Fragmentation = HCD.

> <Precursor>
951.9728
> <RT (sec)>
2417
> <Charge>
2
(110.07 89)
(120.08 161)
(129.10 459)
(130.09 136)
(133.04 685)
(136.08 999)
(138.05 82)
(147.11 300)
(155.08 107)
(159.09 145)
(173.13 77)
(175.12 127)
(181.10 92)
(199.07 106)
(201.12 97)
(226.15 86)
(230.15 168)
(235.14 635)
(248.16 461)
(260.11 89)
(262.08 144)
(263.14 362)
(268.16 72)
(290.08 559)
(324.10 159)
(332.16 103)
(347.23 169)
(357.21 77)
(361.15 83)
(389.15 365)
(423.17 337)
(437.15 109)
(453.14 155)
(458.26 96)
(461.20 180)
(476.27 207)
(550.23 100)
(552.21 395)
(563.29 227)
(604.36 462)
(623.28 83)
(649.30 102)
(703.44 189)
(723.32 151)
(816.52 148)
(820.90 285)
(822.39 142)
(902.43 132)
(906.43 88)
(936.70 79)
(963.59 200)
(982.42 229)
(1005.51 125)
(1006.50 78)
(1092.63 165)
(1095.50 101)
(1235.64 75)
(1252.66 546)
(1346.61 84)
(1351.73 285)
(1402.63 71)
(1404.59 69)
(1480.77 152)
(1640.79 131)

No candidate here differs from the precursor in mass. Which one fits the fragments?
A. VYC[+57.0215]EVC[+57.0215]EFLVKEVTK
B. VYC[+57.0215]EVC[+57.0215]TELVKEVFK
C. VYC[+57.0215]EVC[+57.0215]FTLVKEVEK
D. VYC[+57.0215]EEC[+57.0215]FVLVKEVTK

A

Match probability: 0.99
Fragment ions: imm. F 120.08; y1-18 129.10; y1-17 130.09; imm. C(cam) 133.04; imm. Y 136.08; y1 147.11; internal-VT-28 173.13; internal-VT 201.12; y2-18 230.15; a2 235.14; y2 248.16; internal-VC[+57.0215] 260.11; internal-C[+57.0215]E-28 262.08; b2 263.14; internal-C[+57.0215]E 290.08; internal-YC[+57.0215] 324.10; y3 347.23; internal-VKE 357.21; internal-C[+57.0215]EV 389.15; b3 423.17; internal-C[+57.0215]EF 437.15; internal-YC[+57.0215]E 453.14; y4-18 458.26; y4 476.27; internal-C[+57.0215]EFL 550.23; b4 552.21; y5 604.36; y6 703.44; y7 816.52; y13(2+) 820.90; y14(2+) 902.43; y8 963.59; y9 1092.63; y10-17 1235.64; y10 1252.66; y11 1351.73; y12 1480.77; y13 1640.79